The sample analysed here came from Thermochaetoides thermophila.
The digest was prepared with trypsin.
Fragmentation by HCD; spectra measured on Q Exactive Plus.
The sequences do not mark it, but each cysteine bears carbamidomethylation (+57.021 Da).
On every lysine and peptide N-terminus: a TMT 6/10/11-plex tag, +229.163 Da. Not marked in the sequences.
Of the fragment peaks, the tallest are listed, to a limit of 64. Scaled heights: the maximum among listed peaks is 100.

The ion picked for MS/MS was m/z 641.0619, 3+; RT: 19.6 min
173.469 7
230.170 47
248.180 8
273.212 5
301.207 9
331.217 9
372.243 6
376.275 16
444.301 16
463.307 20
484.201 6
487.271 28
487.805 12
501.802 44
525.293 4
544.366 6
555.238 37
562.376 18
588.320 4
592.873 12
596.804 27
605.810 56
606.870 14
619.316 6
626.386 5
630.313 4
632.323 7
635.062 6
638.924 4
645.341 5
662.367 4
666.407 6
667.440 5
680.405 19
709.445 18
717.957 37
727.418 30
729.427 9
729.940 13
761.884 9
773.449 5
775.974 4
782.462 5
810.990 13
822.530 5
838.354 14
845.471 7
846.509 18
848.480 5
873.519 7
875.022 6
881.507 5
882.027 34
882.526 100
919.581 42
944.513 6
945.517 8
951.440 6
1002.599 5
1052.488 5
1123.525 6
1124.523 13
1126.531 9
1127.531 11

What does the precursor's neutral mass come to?
1920.164 Da, from (m/z − 1.00728) × 3.

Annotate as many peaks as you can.
intact tag 230.17; a1 273.21; b1 301.21; b2 372.24; y1 376.28; y2 463.31; b3 487.27; b6++ 501.80; y3-H2O 544.37; y3 562.38; b4 588.32; b8++ 606.87; parent-H2O+++ 635.06; y7++ 638.92; b5 645.34; y8++ 667.44; b9++ 680.41; y4 709.45; y9++ 717.96; b10++ 729.94; b11++ 773.45; y11++ 810.99; y5 822.53; y6 919.58; b6 1002.60

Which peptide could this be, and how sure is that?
{"AADTGKPLFVSK": 0.99}

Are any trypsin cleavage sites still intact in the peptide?
None present.